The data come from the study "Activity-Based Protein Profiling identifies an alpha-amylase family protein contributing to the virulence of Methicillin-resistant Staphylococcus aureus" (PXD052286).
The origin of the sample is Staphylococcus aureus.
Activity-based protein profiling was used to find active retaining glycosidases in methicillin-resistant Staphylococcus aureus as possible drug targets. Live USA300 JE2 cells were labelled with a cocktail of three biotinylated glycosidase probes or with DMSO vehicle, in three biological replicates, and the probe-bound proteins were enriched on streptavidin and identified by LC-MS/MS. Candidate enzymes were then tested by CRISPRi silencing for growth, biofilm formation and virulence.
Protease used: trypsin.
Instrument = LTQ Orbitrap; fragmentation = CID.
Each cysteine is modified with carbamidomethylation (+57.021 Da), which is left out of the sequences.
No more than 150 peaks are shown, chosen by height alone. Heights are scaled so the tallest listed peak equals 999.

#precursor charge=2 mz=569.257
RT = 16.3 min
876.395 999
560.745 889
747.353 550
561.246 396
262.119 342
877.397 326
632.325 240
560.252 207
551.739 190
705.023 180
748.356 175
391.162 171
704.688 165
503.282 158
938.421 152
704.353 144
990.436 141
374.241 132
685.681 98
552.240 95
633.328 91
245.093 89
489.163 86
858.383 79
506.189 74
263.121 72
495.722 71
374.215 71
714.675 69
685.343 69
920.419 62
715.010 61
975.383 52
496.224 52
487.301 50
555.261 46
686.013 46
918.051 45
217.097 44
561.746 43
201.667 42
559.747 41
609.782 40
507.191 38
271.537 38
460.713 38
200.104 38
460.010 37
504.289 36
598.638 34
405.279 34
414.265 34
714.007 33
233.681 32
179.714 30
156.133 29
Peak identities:
y3	374.241
y4	503.282
y5	632.325
y6	747.353
y7	876.395
y8	990.436
y8²⁺	495.722
b2	262.119
b3	391.162
b4	506.189
y7-H2O	858.383
b2-NH3	245.093
b4-NH3	489.163
p-H2O²⁺	560.252
p-NH3²⁺	560.745
b2 iso1	263.121
y8²⁺ iso1	496.224
y4 iso1	504.289
b4 iso1	507.191
p-NH3²⁺ iso1	561.246
p-NH3²⁺ iso2	561.746
y5 iso1	633.328
y6 iso1	748.356
y7 iso1	877.397
Ranked matches:
1. FNEDEENLK, probability 99%
Modified residues: none | Elemental formula: C48H72N12O20 | Monoisotopic mass: 1136.4986 Da | Matched intensity: 72% | Measured neutral mass: 1136.499 Da